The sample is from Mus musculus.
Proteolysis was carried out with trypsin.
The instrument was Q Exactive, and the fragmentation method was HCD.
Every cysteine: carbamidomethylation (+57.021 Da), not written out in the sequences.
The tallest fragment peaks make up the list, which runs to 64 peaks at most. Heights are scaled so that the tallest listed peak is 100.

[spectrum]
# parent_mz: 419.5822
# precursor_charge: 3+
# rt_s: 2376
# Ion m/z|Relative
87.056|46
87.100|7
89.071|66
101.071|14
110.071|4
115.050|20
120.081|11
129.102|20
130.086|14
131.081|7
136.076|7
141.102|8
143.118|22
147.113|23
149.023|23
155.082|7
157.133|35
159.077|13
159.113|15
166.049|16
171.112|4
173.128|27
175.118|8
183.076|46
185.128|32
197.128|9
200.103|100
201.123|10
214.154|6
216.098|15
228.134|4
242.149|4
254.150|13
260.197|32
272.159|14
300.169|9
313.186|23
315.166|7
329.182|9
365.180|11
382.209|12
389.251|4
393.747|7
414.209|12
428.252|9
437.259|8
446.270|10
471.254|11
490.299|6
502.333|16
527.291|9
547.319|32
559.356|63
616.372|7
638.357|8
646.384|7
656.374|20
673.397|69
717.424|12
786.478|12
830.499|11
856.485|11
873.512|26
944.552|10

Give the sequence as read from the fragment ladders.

The neutral mass calculated from the precursor m/z 419.5822 and charge 3+ is 1255.725 Da.

y fragments, read from the C-terminus, starting with one water and one proton (19.018):
y1 147.113: +128.095 = K
y2 260.197: +113.084 = L/I
y 502.333: +242.136 = a gap that may be E + L/I, or K + N (this step gives no order)
y 559.356: +57.023 = G
y 673.397: +114.041 = N
y 786.478: +113.081 = L/I
y 873.512: +87.034 = S
y 944.552: +71.040 = A
From the last y ion up to MH+: 312.18 = a gap of unknown composition

b series, N-terminal end first, starting from the mass of a proton (1.007):
b2 200.103: +199.096 = a gap that may be A + Q (this step gives no order)
b3 313.186: +113.083 = L/I
b5 471.254: +158.068 = a gap that may be A + S, or G + T (this step gives no order)

What the steps support is {199.096}LASLNG{242.136}LK; they leave the rest open. Read L as L or I.

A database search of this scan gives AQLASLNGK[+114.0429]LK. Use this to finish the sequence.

199.096 Da is AQ, whose residues add up to 199.096.
242.136 Da is K[+114.0429], whose residues add up to 242.138.
The peptide's calculated mass is 1255.725 Da.

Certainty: confident
Marked peaks: b2 (200.10), y5 (673.40), y4 (559.36), b2-NH3 (183.08), imm N (87.06), internal LA-CO (157.13), internal LA (185.13), y2 (260.20), internal SL-CO (173.13), y7 (873.51), b3 (313.19), y1 (147.11), y1-H2O (129.10), y5-NH3 (656.37), y3 (502.33), internal LAS (272.16), y1-NH3 (130.09), imm Q (101.07), internal AS (159.08), internal LAS-H2O (254.15), internal NGK[+114.0429] (414.21), y6 (786.48), y7-NH3 (856.49), b5 (471.25), y8 (944.55), internal SL (201.12), y7-H2O^2+ (428.25), internal LNGK[+114.0429] (527.29), y7^2+ (437.26), internal SLN (315.17), y6^2+ (393.75), internal AS-CO (131.08), internal QL-CO (214.15), internal QL (242.15), internal LN (228.13)